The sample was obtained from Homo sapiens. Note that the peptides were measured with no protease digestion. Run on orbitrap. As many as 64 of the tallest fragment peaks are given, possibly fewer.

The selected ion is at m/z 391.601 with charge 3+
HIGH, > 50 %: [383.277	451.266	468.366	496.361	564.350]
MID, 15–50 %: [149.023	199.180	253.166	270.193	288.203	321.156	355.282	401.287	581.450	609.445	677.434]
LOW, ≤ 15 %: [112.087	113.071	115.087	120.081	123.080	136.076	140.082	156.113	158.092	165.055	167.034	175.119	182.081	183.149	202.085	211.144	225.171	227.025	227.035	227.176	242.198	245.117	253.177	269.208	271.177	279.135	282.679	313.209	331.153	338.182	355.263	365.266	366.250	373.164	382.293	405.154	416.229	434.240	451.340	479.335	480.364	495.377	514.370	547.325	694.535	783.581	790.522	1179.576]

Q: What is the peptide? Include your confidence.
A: RLLLLLLRY
Certainty: 99%
Not ruled out: none found

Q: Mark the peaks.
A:
182.081 y1
338.182 y2
451.266 y3
564.350 y4
282.679 y4^2
677.434 y5
790.522 y6
270.193 b2
383.277 b3
496.361 b4
609.445 b5
321.156 y2-NH3
434.240 y3-NH3
547.325 y4-NH3
253.166 b2-NH3
365.266 b3-H2O
366.250 b3-NH3
479.335 b4-NH3
242.198 a2
355.282 a3
468.366 a4
581.450 a5
199.180 internal LL-CO
227.176 internal LL
112.087 Imm-R-NH3
136.076 Imm-Y

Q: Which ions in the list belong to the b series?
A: b2, b3, b4 and b5.

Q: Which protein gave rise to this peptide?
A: Junctional adhesion molecule B (JAM2, P57087), residues 8 to 16.